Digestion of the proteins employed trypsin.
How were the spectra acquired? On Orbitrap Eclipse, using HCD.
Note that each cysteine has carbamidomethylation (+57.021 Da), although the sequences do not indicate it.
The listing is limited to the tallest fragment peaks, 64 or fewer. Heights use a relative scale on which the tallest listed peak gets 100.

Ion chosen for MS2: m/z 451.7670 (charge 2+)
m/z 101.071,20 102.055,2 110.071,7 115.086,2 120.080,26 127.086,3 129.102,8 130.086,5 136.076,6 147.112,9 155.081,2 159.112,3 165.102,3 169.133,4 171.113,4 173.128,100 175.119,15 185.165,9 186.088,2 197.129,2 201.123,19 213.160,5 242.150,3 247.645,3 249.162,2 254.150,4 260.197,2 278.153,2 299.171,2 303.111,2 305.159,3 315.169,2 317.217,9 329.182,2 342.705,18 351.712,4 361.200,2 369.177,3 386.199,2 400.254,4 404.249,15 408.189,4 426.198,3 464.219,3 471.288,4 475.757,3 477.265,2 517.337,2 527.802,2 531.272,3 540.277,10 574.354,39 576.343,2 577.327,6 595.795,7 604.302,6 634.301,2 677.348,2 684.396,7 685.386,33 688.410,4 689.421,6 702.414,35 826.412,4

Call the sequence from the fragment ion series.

Since the precursor at m/z 451.7670 has charge 2+, its neutral mass is 901.519 Da.

y ions read from the C-terminal end; the starting point is water plus a proton (19.018):
y1 147.112: +128.094 = K
y2 260.197: +113.085 = L/I
y3 317.217: +57.020 = G
y4 404.249: +87.032 = S
y5 517.337: +113.088 = L/I
y6 574.354: +57.017 = G
y7 702.414: +128.060 = Q
From: last y ion; to: whole peptide (MH+); difference: 200.11 = a gap that may be L/I + S, or T + V (this step gives no order)

b ions: N-terminus first, starting mass one proton (1.007):
b2 201.123: +200.116 = a gap that may be L/I + S, or T + V (this step gives no order)
b3 329.182: +128.059 = Q
b4 386.199: +57.017 = G

These singly charged ions give only part of the sequence: {200.116}QGLSGLK. Mass does not tell L from I, so L stands for either.

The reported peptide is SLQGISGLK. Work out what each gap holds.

- SL: calculated 200.116, observed 200.116
The peptide's calculated mass is 901.523 Da.

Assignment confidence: 0.99
Fragment ions: 101.071: immonium Q; 129.102: y1-H2O; 130.086: y1-NH3; 147.112: y1; 171.113: internal GI; 173.128: a2; 186.088: internal QG; 201.123: b2; 242.150: internal LQ; 260.197: y2; 299.171: internal LQG; 317.217: y3; 329.182: b3; 342.705: y7-H2O²⁺; 351.712: y7²⁺; 369.177: b4-NH3; 386.199: b4; 404.249: y4; 517.337: y5; 574.354: y6; 684.396: y7-H2O; 685.386: y7-NH3; 702.414: y7